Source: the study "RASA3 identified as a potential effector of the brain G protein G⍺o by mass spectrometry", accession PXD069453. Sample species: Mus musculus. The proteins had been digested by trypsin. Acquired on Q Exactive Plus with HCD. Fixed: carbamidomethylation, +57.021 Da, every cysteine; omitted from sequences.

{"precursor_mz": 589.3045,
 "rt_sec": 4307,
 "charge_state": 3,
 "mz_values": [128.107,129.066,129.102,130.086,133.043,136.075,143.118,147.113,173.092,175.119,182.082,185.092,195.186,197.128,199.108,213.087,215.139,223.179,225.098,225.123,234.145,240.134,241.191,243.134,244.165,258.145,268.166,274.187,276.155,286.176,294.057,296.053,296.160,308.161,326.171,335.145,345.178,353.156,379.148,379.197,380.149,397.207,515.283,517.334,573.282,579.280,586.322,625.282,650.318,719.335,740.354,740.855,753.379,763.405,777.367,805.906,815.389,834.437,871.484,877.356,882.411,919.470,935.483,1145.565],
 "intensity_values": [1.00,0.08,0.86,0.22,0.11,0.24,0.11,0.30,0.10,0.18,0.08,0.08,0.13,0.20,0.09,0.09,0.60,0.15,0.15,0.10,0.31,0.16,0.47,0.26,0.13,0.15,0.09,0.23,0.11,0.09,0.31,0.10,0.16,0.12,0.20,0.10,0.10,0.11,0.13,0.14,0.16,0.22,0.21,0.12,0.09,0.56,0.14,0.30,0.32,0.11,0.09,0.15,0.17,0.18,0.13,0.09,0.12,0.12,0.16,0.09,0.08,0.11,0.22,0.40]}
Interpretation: (ac)-LIQSHPESAEDLKEK 40%; or other 60%
Assigned peaks:
ion	m/z
a1+	128.107
y1-H2O+	129.102
y1-NH3+	130.086
y1+	147.113
a2+	241.191
y2-H2O+	258.145
y2+	276.155
int(QSH-H2O)	335.145
int(QSH)	353.156
y4+	517.334
y10++	573.282
b11++	625.282
y13-H2O++	740.354
y13-NH3++	740.855
y14++	805.906
y8+	919.470
y10+	1145.565